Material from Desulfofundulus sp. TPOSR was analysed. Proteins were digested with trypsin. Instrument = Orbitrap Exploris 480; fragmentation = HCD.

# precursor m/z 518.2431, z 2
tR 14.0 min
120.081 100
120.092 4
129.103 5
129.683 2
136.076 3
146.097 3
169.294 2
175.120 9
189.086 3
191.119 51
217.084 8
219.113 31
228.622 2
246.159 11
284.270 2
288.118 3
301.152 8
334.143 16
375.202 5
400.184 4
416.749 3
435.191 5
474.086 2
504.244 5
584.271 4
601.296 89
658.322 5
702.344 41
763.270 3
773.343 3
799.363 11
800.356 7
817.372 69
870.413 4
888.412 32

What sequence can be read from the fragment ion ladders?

Precursor neutral mass is 1034.472 Da (m/z 518.2431, charge state 2+).

y fragments, read from the C-terminus, starting with one water and one proton (19.018):
y1 175.120: +156.102 = R
y2 246.159: +71.039 = A
y3 375.202: +129.043 = E
y4 504.244: +129.042 = E
y5 601.296: +97.052 = P
y6 702.344: +101.048 = T
y7 817.372: +115.028 = D
y8 888.412: +71.040 = A
Step from the final y ion to the whole peptide (MH+): 147.07 = F

Series: b; read from: N-terminus; start: a proton (1.007):
b2 219.113: +218.106 = perhaps A + F (order unknown)
b3 334.143: +115.030 = D
b4 435.191: +101.048 = T

The matching peptide is FADTPEEAR; 1034.467 Da is its calculated mass.

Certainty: near certain
Identified fragments:
ion	m/z
imm F	120.081
y1	175.120
int DT-CO	189.086
a2	191.119
int DT	217.084
b2	219.113
y2	246.159
int ADT	288.118
y5²⁺	301.152
b3	334.143
y3	375.202
y7-H2O²⁺	400.184
b4	435.191
y4	504.244
y5-NH3	584.271
y5	601.296
y6	702.344
y7-H2O	799.363
y7-NH3	800.356
y7	817.372
y8-H2O	870.413
y8	888.412